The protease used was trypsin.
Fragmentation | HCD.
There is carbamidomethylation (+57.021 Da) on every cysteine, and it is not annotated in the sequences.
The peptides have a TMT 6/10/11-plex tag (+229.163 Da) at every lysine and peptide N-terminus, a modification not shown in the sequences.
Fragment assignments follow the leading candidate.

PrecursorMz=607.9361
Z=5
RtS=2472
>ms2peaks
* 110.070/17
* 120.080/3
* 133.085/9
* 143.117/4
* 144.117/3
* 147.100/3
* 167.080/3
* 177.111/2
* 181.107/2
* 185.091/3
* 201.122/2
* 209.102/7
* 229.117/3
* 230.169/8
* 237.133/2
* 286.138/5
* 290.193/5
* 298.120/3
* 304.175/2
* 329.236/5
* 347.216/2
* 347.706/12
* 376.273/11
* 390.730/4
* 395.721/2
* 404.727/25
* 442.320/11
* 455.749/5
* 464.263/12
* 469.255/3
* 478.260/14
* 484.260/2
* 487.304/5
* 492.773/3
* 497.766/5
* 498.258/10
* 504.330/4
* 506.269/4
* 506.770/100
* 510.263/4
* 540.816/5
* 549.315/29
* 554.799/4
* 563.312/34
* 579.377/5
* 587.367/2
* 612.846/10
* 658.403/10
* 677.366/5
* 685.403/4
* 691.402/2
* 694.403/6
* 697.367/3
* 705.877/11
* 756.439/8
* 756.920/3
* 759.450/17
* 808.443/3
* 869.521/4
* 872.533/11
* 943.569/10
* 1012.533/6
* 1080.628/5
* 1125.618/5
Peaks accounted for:
- b7^2+, 506.770
- b8^2+, 563.312
- b5^2+, 404.727
- imm. H, 110.070
- y5, 759.450
- b6^2+, 478.260
- b4^2+, 347.706
- y1, 376.273
- b2, 442.320
- b11^2+, 705.877
- y6, 872.533
- b7-17^2+, 498.258
- y4, 658.403
- b9^2+, 612.846
- y7, 943.569
- intact tag, 230.169
- internal HA, 209.102
- b7, 1012.533
- b4, 694.403
- b7-18^2+, 497.766
- b10^2+, 677.366
- internal VEG, 286.138
- b1, 329.236
- b8, 1125.618
- b3^2+, 290.193
- y2-17, 487.304
- y8, 1080.628
- y8^2+, 540.816
- b3, 579.377
- y2, 504.330
- b8-17^2+, 554.799
- internal VE, 229.117
- b6-18^2+, 469.255
- imm. F, 120.080
- b5, 808.443
- b11-17^2+, 697.367
- y12^2+, 756.920
- internal HA-28, 181.107
- b5-18^2+, 395.721
- internal TV, 201.122
- y11^2+, 691.402
- internal VH, 237.133
- y3, 587.367
Leading candidate: VIHDNFGIVEGLMTTVHAITAT(-h2o)QK
Probability correct: 85%
Modifications: dehydration on T22; Elemental formula: C131[13C]8H225N33[15N]2O38S; Theoretical neutral mass: 3034.6680 Da; Mass error: -7.8 ppm; Residues whose order the peaks leave open: T14-V16